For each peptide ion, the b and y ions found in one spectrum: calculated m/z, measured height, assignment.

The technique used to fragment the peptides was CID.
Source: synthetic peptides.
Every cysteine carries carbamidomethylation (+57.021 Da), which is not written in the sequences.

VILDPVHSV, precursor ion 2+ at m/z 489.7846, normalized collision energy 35
  213.160,96 "b2"
  221.126,1 "y4^2"
  269.653,4 "y5^2"
  326.244,23 "b3"
  327.166,4 "y6^2"
  342.177,9 "y3"
  383.708,12 "y7^2"
  431.245,3 "b8^2"
  440.250,8 "y8^2"
  441.246,45 "y4"
  441.271,45 "b4"
  538.298,83 "y5"
  538.324,83 "b5"
  637.392,3 "b6"
  653.325,100 "y6"
  766.409,99 "y7"
  774.451,4 "b7"
  861.483,1 "b8"
  879.493,6 "y8"

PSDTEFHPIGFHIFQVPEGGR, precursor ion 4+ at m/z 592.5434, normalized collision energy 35
  175.119,1 "y1"
  185.092,2 "b2"
  232.140,1 "y2"
  258.132,14 "y5^2"
  289.162,8 "y3"
  300.119,3 "b3"
  307.666,1 "y6^2"
  371.696,1 "y7^2"
  401.167,1 "b4"
  407.672,15 "b7^2"
  418.204,4 "y4"
  429.560,1 "y11^3"
  445.230,5 "y8^2"
  448.567,1 "y12^3"
  455.879,28 "b12^3"
  456.198,28 "b8^2"
  486.261,1 "y13^3"
  493.574,29 "b13^3"
  515.257,100 "y5"
  518.612,12 "y14^3"
  530.209,11 "b5"
  541.251,2 "b10^2"
  542.596,28 "b14^3"
  564.299,4 "y15^3"
  570.301,4 "y10^2"
  585.283,67 "b15^3"
  613.321,22 "y16^3"
  614.326,26 "y6"
  643.836,1 "y11^2"
  650.656,2 "b17^3"
  656.336,3 "y17^3"
  672.346,4 "y12^2"
  677.278,6 "b6"
  683.315,52 "b12^2"
  690.018,4 "y18^3"
  693.671,2 "b18^3"
  712.678,1 "b19^3"
  728.888,37 "y13^2"
  731.685,1 "b20^3"
  739.857,20 "b13^2"
  742.384,22 "y7"
  757.371,12 "y20^3"
  777.415,51 "y14^2"
  813.391,12 "b14^2"
  814.337,14 "b7"
  845.944,1 "y15^2"
  877.420,18 "b15^2"
  889.453,17 "y8"
  911.389,1 "b8"
  919.478,1 "y16^2"
  926.954,15 "b16^2"
  975.481,1 "b17^2"
  1002.537,1 "y9"
  1024.473,1 "b9"
  1068.513,1 "b19^2"
  1081.495,1 "b10"
  1097.024,1 "b20^2"
  1139.596,1 "y10"
  1228.563,1 "b11"
  1343.686,1 "y12"
  1365.622,1 "b12"
  1456.770,1 "y13"

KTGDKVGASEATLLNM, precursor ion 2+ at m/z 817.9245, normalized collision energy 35
  230.150,1 "b2"
  264.101,6 "y2"
  287.171,1 "b3"
  377.185,6 "y3"
  379.214,2 "b8^2"
  402.198,10 "b4"
  487.251,1 "b10^2"
  490.269,4 "y4"
  522.770,3 "b11^2"
  530.293,9 "b5"
  573.293,6 "b12^2"
  591.317,6 "y5"
  617.329,3 "y12^2"
  629.362,37 "b6"
  629.836,37 "b13^2"
  662.354,4 "y6"
  674.842,4 "y13^2"
  686.378,79 "b14^2"
  686.383,79 "b7"
  703.353,10 "y14^2"
  743.399,100 "b15^2"
  757.420,20 "b8"
  791.397,8 "y7"
  844.452,7 "b9"
  878.429,3 "y8"
  949.466,2 "y9"
  973.495,14 "b10"
  1006.487,5 "y10"
  1044.532,17 "b11"
  1105.556,4 "y11"
  1145.580,18 "b12"
  1233.651,11 "y12"
  1258.664,26 "b13"
  1348.678,1 "y13"
  1371.748,29 "b14"
  1405.699,4 "y14"
  1485.791,1 "b15"
  1506.747,6 "y15"

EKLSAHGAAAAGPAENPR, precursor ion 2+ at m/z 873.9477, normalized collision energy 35
  258.145,1 "b2"
  272.172,2 "y2"
  371.229,1 "b3"
  386.215,5 "y3"
  433.230,1 "b9^2"
  458.261,1 "b4"
  477.244,1 "y10^2"
  504.267,1 "b11^2"
  515.257,2 "y4"
  529.298,2 "b5"
  541.273,1 "y12^2"
  581.304,1 "b13^2"
  586.294,1 "y5"
  609.802,5 "y13^2"
  645.321,1 "y14^2"
  666.357,12 "b6"
  681.344,1 "b15^2"
  683.347,7 "y6"
  688.837,5 "y15^2"
  723.378,4 "b7"
  738.365,1 "b16^2"
  740.369,21 "y7"
  745.379,17 "y16^2"
  794.416,7 "b8"
  809.426,11 "y17^2"
  811.406,15 "y8"
  865.453,100 "b9"
  882.443,14 "y9"
  936.490,7 "b10"
  953.480,16 "y10"
  1007.527,11 "b11"
  1024.517,9 "y11"
  1064.548,4 "b12"
  1081.538,35 "y12"
  1161.601,1 "b13"
  1218.597,21 "y13"
  1232.638,1 "b14"
  1289.635,5 "y14"
  1361.681,4 "b15"
  1376.667,3 "y15"
  1475.724,3 "b16"
  1572.776,1 "b17"

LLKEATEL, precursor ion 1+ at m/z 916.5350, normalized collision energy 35
  261.145,1 "y2"
  355.270,3 "b3"
  362.192,1 "y3"
  433.229,1 "y4"
  484.313,18 "b4"
  555.350,21 "b5"
  562.272,3 "y5"
  656.398,29 "b6"
  690.367,27 "y6"
  785.440,100 "b7"
  803.451,7 "y7"

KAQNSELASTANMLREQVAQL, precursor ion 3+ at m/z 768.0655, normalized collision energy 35
  260.160,4 "y2"
  265.140,1 "b5^2"
  328.198,1 "b3"
  331.198,7 "y3"
  386.203,1 "b7^2"
  421.722,1 "b8^2"
  422.238,1 "y7^2"
  430.266,3 "y4"
  442.241,1 "b4"
  465.238,1 "b9^2"
  529.273,1 "b5"
  544.300,2 "y9^2"
  551.280,1 "b11^2"
  558.325,2 "y5"
  601.322,2 "y10^2"
  608.302,6 "b12^2"
  658.315,72 "b6"
  673.822,7 "b13^2"
  687.364,6 "y12^2"
  687.367,6 "y6"
  730.364,10 "b14^2"
  771.400,1 "b7"
  808.415,14 "b15^2"
  842.437,1 "b8"
  843.468,5 "y7"
  872.936,10 "b16^2"
  887.462,2 "y16^2"
  929.469,1 "b9"
  936.965,56 "b17^2"
  956.552,2 "y8"
  986.499,100 "b18^2"
  1022.018,67 "b19^2"
  1030.516,4 "b10"
  1086.047,11 "b20^2"
  1087.547,13 "y20^2"
  1087.593,13 "y9"
  1101.553,1 "b11"
  1201.636,1 "y10"
  1215.596,1 "b12"
  1272.673,1 "y11"
  1346.637,1 "b13"
  1531.790,1 "y14"

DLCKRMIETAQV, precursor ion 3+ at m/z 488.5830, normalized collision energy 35
  229.118,7 "b2"
  246.145,2 "y2"
  259.126,1 "b4^2"
  317.182,1 "y3"
  337.176,1 "b5^2"
  389.149,5 "b3"
  402.696,1 "b6^2"
  418.230,1 "y4"
  459.238,3 "b7^2"
  474.253,5 "y8^2"
  517.244,1 "b4"
  523.760,1 "b8^2"
  538.300,1 "y9^2"
  547.272,1 "y5"
  574.284,4 "b9^2"
  609.802,35 "b10^2"
  618.315,11 "y10^2"
  660.356,1 "y6"
  673.345,4 "b5"
  673.831,100 "b11^2"
  674.857,17 "y11^2"
  791.397,1 "y7"
  804.385,1 "b6"
  917.470,1 "b7"

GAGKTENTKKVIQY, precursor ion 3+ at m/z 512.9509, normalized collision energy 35
  182.081,24 "y1"
  186.087,8 "b3"
  208.119,1 "b5^2"
  272.640,1 "b6^2"
  310.140,8 "y2"
  314.182,5 "b4"
  329.661,2 "b7^2"
  380.185,3 "b8^2"
  389.745,4 "y6^2"
  423.224,7 "y3"
  444.233,4 "b9^2"
  497.290,29 "y8^2"
  508.280,1 "b10^2"
  522.292,3 "y4"
  544.273,21 "b6"
  557.814,18 "b11^2"
  561.811,4 "y9^2"
  612.335,47 "y10^2"
  614.356,97 "b12^2"
  650.387,15 "y5"
  658.315,9 "b7"
  676.383,8 "y11^2"
  678.386,96 "b13^2"
  704.893,100 "y12^2"
  759.363,11 "b8"
  778.482,4 "y6"
  879.530,1 "y7"
  887.458,8 "b9"
  993.573,1 "y8"
  1015.553,1 "b10"
  1114.621,1 "b11"
  1122.615,1 "y9"
  1223.663,1 "y10"
  1227.706,1 "b12"